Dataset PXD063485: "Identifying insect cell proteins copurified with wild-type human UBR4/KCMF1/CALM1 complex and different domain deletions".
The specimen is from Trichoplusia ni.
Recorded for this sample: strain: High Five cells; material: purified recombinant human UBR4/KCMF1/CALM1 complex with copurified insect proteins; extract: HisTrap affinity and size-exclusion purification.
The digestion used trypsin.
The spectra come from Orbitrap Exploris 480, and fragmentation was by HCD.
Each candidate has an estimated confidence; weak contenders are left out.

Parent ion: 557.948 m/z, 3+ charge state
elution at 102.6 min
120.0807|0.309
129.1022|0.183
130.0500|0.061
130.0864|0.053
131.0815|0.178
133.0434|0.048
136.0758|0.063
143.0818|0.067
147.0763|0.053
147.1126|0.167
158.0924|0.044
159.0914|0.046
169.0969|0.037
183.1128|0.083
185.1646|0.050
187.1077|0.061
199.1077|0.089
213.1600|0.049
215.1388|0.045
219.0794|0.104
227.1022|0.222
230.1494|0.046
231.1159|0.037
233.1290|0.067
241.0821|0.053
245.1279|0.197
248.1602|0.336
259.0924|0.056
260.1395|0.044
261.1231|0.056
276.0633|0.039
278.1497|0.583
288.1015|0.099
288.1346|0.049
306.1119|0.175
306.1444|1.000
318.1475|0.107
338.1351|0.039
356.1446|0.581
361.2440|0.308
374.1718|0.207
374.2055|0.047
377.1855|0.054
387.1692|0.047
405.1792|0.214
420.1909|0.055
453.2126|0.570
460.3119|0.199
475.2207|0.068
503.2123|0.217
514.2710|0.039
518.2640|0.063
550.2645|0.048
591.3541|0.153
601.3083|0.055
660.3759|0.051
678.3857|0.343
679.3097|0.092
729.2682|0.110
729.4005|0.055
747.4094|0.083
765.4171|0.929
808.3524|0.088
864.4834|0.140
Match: (cam)-TFFPEEVSSMVLTK
Probability: 0.75
Alternative assignments: -
Marked peaks: imm(F) at 120.0807; y1-H2O at 129.1022; y1-NH3 at 130.0864; a1 at 131.0815; y1 at 147.1126; internal VS-H2O at 169.0969; internal VL-CO at 185.1646; internal VS at 187.1077; internal PE-CO at 199.1077; internal VL at 213.1600; internal LT at 215.1388; internal SM at 219.0794; internal PE at 227.1022; y2-H2O at 230.1494; internal MV at 231.1159; internal EE-H2O at 241.0821; internal FP at 245.1279; y2 at 248.1602; internal EE at 259.0924; a2 at 278.1497; internal SSM-H2O at 288.1015; b2-H2O at 288.1346; internal SSM at 306.1119; b2 at 306.1444; internal SMV at 318.1475; internal PEE-H2O at 338.1351; internal PEE at 356.1446; y3 at 361.2440; internal FPE at 374.1718; y7-H2O^2+ at 374.2055; internal VSSM at 405.1792; b3 at 453.2126; y4 at 460.3119; internal FPEE at 503.2123; b4 at 550.2645; y5 at 591.3541; y11-H2O^2+ at 601.3083; y6-H2O at 660.3759; y6 at 678.3857; b5 at 679.3097; y7-H2O at 747.4094; y7 at 765.4171; b6 at 808.3524; y8 at 864.4834